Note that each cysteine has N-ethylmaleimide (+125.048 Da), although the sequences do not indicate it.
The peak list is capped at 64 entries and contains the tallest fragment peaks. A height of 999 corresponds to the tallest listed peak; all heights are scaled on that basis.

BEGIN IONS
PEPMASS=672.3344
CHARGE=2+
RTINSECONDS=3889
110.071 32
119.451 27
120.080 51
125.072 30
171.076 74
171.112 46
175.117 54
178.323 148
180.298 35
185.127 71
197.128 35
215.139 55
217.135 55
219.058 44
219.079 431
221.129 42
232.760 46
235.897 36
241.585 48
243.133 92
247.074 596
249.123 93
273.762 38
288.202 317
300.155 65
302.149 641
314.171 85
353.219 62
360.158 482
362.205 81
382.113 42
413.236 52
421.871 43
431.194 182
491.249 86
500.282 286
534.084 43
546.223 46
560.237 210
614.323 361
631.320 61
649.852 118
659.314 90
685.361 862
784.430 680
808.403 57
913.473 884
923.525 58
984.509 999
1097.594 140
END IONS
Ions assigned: int(VA) = 171.112 | y1 = 175.117 | int(LA) = 185.127 | a2 = 219.079 | b2 = 247.074 | y2 = 288.202 | int(AEV) = 300.155 | int(LAE) = 314.171 | b3 = 360.158 | int(LAEV) = 413.236 | b4 = 431.194 | y4 = 500.282 | b5 = 560.237 | y5 = 614.323 | y6 = 685.361 | y7 = 784.430 | y8 = 913.473 | y9 = 984.509 | y10 = 1097.594
Best hit: DMLAEVANPDLR
ID confidence: very strong, 99%
Intensity explained: 74%
Observed mass: 1342.654 Da

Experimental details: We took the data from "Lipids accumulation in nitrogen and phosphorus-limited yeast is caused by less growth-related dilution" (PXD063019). Species in the dataset: Yarrowia lipolytica and Rhodotorula toruloides. Recorded for this sample: strain: IFO0880; material: cells; method: label-free data-dependent acquisition, Orbitrap Fusion Lumos. Proteins were proteolysed with trypsin. Peptides were fragmented with HCD.